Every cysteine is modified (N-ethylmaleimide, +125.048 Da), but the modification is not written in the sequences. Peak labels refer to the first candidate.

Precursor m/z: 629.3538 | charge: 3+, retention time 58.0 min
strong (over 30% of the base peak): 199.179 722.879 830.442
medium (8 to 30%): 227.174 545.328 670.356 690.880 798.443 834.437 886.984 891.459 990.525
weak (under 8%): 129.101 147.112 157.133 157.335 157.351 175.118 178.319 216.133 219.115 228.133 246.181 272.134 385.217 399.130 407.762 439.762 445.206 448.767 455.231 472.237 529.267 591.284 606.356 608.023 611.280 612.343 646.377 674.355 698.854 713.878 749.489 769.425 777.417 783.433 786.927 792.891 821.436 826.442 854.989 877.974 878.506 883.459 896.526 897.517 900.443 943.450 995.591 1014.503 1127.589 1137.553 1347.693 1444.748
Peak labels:
ion	m/z
y1	147.112
y2	246.181
y5	545.328
y6	646.377
y7	777.417
y8	834.437
y9	891.459
y10	990.525
y11	1137.553
y13	1347.693
y13^2	674.355
y14	1444.748
y14^2	722.879
y15^2	786.927
y16^2	830.442
y17^2	886.984
b2	227.174
b7	749.489
b8	896.526
b8^2	448.767
b9	995.591
y1-H2O	129.101
y14-CH4SO^2	690.880
y14-H2O^2	713.878
y16-CH4SO^2	798.443
y16-H2O^2	821.436
y17-CH4SO^2	854.989
y17-H2O^2	877.974
b8-H2O	878.506
b8-H2O^2	439.762
a2	199.179
parent-CH4SO^3	608.023
SK internal	216.133
PPLM[+15.9949] internal	455.231
Proposed peptide: LLSKPPLM[+15.9949]VGGMTPTTVK, high
Mods: oxidation on M8; Monoisotopic mass: 1885.0417 Da; Precursor mass error: -1.1 ppm; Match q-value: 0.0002; Precursor neutral mass: 1885.040 Da

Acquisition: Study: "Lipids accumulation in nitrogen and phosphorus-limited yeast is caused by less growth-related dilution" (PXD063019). Species listed for the study: Yarrowia lipolytica and Rhodotorula toruloides. Conditions of this sample: strain: IFO0880; material: cells; method: label-free data-dependent acquisition, Orbitrap Fusion Lumos. Proteolytic enzyme: trypsin. The fragmentation method was HCD.